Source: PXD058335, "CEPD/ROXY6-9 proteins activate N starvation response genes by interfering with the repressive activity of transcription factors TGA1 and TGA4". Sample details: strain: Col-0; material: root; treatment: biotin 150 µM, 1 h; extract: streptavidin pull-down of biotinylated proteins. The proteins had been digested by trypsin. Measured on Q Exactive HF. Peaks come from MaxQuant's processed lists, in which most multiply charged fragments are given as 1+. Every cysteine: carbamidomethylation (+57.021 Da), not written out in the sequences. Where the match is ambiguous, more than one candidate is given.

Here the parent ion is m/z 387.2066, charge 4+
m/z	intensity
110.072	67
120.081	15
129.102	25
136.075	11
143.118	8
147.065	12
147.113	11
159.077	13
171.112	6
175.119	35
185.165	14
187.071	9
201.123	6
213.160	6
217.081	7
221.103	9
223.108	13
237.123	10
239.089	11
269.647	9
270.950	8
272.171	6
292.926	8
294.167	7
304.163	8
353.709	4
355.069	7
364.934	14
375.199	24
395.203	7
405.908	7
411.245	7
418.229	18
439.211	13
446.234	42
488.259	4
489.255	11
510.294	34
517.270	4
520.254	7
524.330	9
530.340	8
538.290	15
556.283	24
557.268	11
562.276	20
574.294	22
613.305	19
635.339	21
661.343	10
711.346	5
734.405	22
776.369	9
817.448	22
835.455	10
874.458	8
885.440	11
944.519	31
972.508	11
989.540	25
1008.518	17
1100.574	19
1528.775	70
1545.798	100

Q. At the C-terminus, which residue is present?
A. Arginine, written R.

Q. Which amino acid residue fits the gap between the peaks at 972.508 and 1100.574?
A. The spacing comes out at 128.066. That corresponds to glutamine (Q), residue mass 128.059.

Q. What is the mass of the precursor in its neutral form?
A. 1544.797 Da, calculated as (m/z − 1.00728) × 4.

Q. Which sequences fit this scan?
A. HRPFPVTHQAAER - 0.99

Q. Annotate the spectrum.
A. 175.119 [y1] | 304.163 [y2] | 375.199 [y3] | 446.234 [y4] | 574.294 [y5] | 711.346 [y6] | 1008.518 [y9] | 294.167 [b2] | 538.290 [b4] | 269.647 [b4²⁺] | 635.339 [b5] | 734.405 [b6] | 835.455 [b7] | 418.229 [b7²⁺] | 972.508 [b8] | 1100.574 [b9] | 556.283 [y5-H2O] | 557.268 [y5-NH3] | 817.448 [b7-H2O] | 613.305 [b11-NH3²⁺] | 510.294 [a4] | 944.519 [a8] | 1545.798 [precursor] | 201.123 [int. VT] | 110.072 [immonium H] | 120.081 [immonium F]

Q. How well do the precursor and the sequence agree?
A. m/z (calc) = 387.2063; error = +0.8 ppm.

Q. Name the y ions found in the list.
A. y1, y2, y3, y4, y5, y6 and y9.